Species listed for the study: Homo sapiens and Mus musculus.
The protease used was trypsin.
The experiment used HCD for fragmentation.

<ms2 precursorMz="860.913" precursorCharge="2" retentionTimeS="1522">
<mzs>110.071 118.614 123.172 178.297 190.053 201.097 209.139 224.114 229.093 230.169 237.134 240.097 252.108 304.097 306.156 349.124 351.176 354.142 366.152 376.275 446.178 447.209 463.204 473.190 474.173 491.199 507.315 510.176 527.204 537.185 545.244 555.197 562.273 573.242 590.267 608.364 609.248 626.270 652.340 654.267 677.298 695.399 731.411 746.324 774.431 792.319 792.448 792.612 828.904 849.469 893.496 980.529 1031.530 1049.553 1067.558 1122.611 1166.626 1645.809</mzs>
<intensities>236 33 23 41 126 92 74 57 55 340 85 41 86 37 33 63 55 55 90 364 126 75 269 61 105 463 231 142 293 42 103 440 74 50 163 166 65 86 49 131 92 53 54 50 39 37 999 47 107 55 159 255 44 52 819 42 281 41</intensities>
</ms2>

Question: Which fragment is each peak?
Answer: 376.275 y1, 507.315 y2, 608.364 y3, 695.399 y4, 792.448 y5, 893.496 y6, 980.529 y7, 1067.558 y8, 1166.626 y9, 652.340 y10^2+, 190.053 b1, 304.097 b2, 555.197 b4, 654.267 b5, 774.431 y5-18, 1049.553 y8-18, 240.097 b2-64, 354.142 b3-64, 491.199 b4-64, 537.185 b4-18, 590.267 b5-64, 677.298 b6-64, 527.204 a4, 626.270 a5, 201.097 internal NN-28, 209.139 internal HV-28, 224.114 internal NH-28, 229.093 internal NN, 237.134 internal HV, 252.108 internal NH, 351.176 internal NHV, 366.152 internal NNH, 110.071 imm. H, 230.169 intact tag

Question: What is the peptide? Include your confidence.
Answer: (+42.01)-M(+15.99)NNHVSSTPSTMK(+229.16) - very high

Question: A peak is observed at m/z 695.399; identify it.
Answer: m/z 695.399 is identified as y4, representing the last 4 residues (STMK), charge 1+.

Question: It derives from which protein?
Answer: Fatty acid CoA ligase Acsl3 (Acsl3, Q9CZW4, Mus musculus), residues 1 to 13.

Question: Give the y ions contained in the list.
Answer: y1, y2, y3, y4, y5, y6, y7, y8, y9 and y10.

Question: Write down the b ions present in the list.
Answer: b1, b2, b4 and b5.